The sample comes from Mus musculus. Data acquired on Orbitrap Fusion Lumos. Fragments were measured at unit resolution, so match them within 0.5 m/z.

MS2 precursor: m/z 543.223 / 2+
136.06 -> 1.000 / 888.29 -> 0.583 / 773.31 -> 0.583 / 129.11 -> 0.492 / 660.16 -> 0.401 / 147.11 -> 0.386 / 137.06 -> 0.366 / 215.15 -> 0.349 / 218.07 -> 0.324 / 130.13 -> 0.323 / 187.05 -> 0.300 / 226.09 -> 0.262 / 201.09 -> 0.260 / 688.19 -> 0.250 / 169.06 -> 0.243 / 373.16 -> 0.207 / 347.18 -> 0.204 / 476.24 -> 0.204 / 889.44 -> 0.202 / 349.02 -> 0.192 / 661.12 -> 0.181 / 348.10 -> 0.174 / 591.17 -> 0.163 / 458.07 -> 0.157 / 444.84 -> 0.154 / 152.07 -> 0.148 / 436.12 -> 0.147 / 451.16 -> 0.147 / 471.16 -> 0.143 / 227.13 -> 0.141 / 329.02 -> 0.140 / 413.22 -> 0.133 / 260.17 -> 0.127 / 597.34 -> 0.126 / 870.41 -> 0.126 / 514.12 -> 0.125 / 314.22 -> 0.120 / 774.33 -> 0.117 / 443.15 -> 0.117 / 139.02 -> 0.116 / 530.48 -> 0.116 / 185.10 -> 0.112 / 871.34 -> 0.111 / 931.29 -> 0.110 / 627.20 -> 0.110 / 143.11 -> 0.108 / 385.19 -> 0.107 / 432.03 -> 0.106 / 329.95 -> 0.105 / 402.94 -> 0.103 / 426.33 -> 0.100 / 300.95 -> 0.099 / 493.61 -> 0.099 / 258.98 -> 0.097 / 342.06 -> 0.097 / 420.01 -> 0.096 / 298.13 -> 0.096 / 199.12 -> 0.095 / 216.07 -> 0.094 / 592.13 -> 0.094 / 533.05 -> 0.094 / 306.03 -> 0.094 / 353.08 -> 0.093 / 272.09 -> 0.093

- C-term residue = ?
  K, that is, lysine.

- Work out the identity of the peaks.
  147.11 (y1 +K) | 218.07 (y2 +A) | 347.18 (y3 +E) | 476.24 (y4 +E) | 591.17 (y5 +D) | 871.34 (y7 +LS[Phospho]) | 436.12 (y7++) | 215.15 (b2 +VD) | 129.11 (y1-H2O) | 201.09 (y2-NH3) | 660.16 (y6-H3PO4) | 773.31 (y7-H3PO4) | 888.29 (y8-H3PO4) | 187.05 (a2) | 661.12 (y6-H3PO4 isotope) | 774.33 (y7-H3PO4 isotope) | 889.44 (y8-H3PO4 isotope)

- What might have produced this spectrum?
  VDLS[Phospho]DEEAK
Posterior probability: 99%

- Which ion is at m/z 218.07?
  What appears at m/z 218.07 is y2, namely the last 2 residues (AK), charge 1+.

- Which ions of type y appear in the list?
  y1, y2, y3, y4, y5 and y7.

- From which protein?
  DNA polymerase delta subunit 3 (Pold3, Q9EQ28), residues 303 to 311.